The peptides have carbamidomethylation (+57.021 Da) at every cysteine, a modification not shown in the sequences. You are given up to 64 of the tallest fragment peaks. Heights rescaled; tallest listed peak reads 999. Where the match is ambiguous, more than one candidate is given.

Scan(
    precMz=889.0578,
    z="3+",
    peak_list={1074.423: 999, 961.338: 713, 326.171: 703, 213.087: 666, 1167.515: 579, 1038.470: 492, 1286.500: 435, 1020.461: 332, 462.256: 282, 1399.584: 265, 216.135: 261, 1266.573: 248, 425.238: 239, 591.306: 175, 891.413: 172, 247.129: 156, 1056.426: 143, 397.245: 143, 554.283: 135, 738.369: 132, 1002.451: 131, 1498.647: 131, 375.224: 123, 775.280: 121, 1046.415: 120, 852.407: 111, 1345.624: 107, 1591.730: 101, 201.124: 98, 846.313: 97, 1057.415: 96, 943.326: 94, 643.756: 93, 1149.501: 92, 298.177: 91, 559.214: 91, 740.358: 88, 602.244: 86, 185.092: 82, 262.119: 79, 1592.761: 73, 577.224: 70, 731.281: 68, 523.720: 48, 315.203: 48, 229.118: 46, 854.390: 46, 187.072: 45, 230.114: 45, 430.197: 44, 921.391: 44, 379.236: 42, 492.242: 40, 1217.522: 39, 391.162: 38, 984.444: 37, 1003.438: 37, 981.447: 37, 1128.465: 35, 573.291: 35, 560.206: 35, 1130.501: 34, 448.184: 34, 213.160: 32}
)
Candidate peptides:
1. GEKDGDEDDIPDLVEGENFESKVE, 0.99
PTMs: none | Mass error: -1.8 ppm | Matched intensity: 83% | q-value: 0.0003 | Residues whose order the peaks leave open: G1-E2, K3-D4, G5-D6, P11-D12, V23-E24
Annotated peaks: 247.129 is y2, 375.224 is y3, 462.256 is y4, 591.306 is y5, 738.369 is y6, 852.407 is y7, 981.447 is y8, 1038.470 is y9, 1167.515 is y10, 1266.573 is y11, 1591.730 is y14, 187.072 is b2, 430.197 is b4, 602.244 is b6, 731.281 is b7, 846.313 is b8, 961.338 is b9, 1074.423 is b10, 1286.500 is b12, 643.756 is b12²⁺, 1399.584 is b13, 1498.647 is b14, 229.118 is y2-H2O, 573.291 is y5-H2O, 1020.461 is y9-H2O, 1149.501 is y10-H2O, 943.326 is b9-H2O, 1056.426 is b10-H2O, 1057.415 is b10-NH3, 185.092 is PD-CO internal, 213.087 is PD internal, 213.160 is LV internal, 216.135 is SK internal, 262.119 is NF internal, 315.203 is SKV internal, 326.171 is DIP internal, 391.162 is ENF internal, 425.238 is PDLV internal, 448.184 is GENF internal, 492.242 is FESK internal, 554.283 is PDLVE internal

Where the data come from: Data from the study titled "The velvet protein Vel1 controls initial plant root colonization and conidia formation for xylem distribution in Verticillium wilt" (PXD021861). The sample under study is from Verticillium dahliae JR2. Sample conditions: strain: JR2; material: mycelium; medium: potato dextrose medium; time: 72 h growth; extract: GFP-Trap affinity pull-down. Enzyme used for proteolysis: trypsin. Mass spectrometer: Q Exactive HF. Fragment m/z values are singly charged equivalents where a charge could be assigned, and as recorded otherwise.